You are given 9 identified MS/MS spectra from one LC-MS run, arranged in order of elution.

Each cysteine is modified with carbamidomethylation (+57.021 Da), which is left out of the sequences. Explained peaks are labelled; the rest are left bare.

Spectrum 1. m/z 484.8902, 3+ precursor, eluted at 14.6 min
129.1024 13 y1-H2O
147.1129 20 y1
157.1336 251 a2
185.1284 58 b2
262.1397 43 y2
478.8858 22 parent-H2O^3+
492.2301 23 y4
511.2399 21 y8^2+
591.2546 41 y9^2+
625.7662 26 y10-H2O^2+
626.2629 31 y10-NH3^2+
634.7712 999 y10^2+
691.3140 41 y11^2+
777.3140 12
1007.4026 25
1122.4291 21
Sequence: AISCCRNVTEDK
ID confidence: high
Precursor mass error: -0.6 ppm
Explained intensity: 96%
Neutral mass: 1451.649 Da

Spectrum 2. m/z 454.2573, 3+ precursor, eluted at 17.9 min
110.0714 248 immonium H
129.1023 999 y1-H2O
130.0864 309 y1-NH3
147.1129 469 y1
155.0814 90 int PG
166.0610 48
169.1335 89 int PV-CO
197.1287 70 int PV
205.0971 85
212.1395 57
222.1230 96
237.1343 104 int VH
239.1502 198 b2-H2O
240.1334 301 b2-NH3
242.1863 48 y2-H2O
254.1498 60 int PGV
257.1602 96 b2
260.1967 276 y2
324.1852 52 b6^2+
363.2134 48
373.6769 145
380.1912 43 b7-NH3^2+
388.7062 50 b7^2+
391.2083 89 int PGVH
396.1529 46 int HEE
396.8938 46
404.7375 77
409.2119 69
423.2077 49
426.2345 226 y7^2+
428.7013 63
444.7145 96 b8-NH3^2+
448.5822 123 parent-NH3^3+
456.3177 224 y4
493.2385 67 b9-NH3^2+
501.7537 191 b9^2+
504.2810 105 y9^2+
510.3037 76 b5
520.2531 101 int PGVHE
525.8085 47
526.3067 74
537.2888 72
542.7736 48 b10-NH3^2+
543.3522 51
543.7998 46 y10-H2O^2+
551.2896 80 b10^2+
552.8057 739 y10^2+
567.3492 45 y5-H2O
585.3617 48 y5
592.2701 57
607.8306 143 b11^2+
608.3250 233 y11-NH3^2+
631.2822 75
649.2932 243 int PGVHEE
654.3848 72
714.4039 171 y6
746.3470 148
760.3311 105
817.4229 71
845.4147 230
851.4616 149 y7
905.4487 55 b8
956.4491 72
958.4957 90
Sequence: KQPGVHEEPVLK
ID confidence: high
Precursor mass error: -0.7 ppm
Explained intensity: 78%
Neutral mass: 1359.750 Da

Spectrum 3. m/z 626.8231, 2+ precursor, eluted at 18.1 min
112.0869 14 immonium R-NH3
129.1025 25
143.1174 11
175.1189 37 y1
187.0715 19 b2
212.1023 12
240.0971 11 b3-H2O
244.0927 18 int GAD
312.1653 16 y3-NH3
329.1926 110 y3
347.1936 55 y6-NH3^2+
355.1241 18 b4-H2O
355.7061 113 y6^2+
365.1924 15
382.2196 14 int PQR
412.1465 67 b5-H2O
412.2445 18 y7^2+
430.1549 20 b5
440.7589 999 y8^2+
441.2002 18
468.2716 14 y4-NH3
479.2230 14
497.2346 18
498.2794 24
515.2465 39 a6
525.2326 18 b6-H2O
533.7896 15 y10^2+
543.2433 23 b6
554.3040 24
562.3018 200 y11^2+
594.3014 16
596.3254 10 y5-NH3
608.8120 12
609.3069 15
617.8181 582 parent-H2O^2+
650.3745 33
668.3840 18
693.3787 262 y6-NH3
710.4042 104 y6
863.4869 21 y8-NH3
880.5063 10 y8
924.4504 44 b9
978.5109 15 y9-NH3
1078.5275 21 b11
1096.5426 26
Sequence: EGADGLPQRPGR
ID confidence: high
Precursor mass error: -0.3 ppm
Explained intensity: 91%
Neutral mass: 1251.632 Da

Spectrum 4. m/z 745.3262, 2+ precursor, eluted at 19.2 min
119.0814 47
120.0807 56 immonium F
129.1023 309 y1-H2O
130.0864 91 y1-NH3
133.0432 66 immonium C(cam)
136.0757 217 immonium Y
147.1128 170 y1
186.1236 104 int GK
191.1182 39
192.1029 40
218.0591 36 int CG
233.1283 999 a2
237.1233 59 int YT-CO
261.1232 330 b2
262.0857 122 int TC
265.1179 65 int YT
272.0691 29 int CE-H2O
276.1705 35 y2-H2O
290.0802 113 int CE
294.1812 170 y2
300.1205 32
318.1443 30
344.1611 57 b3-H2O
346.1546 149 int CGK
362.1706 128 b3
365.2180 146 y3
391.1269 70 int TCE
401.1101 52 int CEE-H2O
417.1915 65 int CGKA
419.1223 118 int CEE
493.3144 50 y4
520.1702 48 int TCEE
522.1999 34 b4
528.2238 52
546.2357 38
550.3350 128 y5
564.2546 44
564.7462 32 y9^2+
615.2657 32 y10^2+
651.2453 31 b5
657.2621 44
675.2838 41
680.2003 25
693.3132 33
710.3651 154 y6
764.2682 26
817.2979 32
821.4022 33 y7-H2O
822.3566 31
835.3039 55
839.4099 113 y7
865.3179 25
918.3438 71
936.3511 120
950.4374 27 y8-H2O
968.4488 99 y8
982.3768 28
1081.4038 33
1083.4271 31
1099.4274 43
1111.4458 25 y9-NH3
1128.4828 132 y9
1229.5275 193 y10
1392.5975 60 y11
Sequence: PYTCEECGKAFK
ID confidence: high
Precursor mass error: +0.1 ppm
Explained intensity: 84%
Neutral mass: 1488.638 Da

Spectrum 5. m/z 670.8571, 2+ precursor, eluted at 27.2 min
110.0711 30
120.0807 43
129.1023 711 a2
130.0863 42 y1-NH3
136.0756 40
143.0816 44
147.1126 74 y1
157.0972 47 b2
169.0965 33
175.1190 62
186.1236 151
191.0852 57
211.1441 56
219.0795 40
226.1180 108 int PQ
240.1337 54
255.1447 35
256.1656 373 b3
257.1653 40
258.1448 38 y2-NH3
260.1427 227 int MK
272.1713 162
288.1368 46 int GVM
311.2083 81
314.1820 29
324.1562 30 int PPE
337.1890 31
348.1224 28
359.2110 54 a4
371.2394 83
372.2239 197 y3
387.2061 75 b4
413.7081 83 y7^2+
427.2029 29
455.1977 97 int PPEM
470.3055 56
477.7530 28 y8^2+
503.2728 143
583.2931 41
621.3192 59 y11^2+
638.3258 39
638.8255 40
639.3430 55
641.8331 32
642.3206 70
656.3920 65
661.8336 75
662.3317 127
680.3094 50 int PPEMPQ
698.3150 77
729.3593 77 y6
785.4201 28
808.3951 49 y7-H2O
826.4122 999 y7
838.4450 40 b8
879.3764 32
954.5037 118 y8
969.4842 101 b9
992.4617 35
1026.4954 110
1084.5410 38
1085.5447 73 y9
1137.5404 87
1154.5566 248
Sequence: VGVMKPPEMPQK
ID confidence: high
Precursor mass error: +0.3 ppm
Explained intensity: 60%
Neutral mass: 1339.700 Da

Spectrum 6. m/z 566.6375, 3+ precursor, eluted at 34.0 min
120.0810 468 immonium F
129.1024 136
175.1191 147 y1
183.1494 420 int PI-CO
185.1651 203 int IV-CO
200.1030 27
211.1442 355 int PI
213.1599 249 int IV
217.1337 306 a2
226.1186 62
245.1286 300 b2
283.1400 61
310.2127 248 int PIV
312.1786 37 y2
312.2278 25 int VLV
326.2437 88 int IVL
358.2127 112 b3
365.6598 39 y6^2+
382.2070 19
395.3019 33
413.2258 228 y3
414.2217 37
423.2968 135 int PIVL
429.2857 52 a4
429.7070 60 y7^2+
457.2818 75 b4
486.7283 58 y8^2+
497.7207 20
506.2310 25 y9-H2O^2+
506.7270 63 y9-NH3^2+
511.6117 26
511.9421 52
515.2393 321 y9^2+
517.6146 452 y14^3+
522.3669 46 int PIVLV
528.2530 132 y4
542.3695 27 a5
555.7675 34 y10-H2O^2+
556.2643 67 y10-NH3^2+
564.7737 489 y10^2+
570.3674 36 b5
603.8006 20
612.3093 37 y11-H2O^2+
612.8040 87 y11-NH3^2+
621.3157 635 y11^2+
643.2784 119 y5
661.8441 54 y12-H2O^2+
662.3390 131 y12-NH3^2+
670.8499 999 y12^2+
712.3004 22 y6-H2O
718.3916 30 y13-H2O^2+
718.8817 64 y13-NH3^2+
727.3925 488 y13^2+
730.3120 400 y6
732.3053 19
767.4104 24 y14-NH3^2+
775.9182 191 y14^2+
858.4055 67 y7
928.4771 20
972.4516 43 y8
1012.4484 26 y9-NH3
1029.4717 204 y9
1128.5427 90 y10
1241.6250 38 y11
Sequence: FPIVLVGNKSDDTHR
ID confidence: high
Precursor mass error: +0.6 ppm
Explained intensity: 94%
Neutral mass: 1696.891 Da

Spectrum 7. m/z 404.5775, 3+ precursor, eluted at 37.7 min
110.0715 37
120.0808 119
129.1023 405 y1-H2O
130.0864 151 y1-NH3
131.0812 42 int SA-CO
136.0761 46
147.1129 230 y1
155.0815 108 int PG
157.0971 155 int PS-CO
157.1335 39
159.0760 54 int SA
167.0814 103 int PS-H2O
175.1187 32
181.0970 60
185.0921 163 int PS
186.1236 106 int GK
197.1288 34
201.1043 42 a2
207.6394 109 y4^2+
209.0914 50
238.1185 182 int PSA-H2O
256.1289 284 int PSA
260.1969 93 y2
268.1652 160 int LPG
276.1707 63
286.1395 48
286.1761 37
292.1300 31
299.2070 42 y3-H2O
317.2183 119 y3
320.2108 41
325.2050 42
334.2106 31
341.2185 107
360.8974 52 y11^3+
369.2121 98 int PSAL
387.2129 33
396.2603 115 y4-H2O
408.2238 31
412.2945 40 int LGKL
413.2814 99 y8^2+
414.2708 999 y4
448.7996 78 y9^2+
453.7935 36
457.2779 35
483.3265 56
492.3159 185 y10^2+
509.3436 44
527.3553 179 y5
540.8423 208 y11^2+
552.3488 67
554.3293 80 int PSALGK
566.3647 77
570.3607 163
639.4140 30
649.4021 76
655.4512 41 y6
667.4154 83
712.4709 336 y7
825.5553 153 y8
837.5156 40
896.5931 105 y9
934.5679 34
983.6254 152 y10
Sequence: MPSALGKLPGLK
ID confidence: high
Precursor mass error: -0.1 ppm
Explained intensity: 77%
Neutral mass: 1210.711 Da

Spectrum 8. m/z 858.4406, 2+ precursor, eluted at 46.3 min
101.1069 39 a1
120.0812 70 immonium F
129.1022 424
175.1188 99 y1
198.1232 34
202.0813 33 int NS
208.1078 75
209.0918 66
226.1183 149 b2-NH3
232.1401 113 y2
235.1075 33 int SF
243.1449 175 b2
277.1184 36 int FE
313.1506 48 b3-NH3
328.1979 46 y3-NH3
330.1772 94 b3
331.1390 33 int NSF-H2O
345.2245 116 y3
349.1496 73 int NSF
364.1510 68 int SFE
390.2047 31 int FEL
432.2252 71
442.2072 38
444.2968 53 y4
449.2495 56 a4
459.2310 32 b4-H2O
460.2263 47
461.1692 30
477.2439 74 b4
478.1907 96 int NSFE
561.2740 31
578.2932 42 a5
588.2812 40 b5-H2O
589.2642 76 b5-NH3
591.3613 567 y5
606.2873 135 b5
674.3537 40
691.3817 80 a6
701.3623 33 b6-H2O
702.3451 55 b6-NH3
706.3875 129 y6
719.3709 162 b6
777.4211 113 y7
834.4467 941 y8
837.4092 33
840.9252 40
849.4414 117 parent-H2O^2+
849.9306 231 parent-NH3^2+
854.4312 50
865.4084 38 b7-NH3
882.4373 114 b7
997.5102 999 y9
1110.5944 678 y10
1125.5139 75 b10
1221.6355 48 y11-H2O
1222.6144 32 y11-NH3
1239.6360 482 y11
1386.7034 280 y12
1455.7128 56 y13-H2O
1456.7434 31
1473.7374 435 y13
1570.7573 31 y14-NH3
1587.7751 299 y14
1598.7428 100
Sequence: KNSFELYGADFVLGR
ID confidence: high
Precursor mass error: -0.7 ppm
Explained intensity: 88%
Neutral mass: 1714.867 Da

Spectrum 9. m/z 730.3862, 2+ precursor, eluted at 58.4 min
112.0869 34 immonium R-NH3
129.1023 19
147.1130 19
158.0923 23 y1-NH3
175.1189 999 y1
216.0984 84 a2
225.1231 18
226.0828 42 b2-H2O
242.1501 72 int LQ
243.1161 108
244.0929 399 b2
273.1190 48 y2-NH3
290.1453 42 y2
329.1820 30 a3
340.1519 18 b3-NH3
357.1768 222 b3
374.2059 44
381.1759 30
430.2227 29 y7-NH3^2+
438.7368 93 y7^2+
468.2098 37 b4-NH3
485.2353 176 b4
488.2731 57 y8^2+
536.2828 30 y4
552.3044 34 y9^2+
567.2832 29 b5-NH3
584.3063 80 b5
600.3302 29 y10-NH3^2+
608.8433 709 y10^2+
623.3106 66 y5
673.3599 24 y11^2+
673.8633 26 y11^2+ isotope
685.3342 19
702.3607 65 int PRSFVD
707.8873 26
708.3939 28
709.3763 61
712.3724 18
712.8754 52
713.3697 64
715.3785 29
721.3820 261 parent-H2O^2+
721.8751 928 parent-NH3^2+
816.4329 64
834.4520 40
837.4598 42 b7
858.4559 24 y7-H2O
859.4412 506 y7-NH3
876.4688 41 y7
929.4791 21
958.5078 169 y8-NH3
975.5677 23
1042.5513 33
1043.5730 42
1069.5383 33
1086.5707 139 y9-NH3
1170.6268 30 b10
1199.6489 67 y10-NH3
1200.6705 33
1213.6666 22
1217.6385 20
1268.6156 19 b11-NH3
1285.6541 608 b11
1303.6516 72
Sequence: NELQVPRSFVDR
ID confidence: high
Precursor mass error: -0.1 ppm
Explained intensity: 87%
Neutral mass: 1458.758 Da

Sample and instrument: Experimental condition: run type: standard. These are HCD spectra. These are synthetic peptides, not a digest.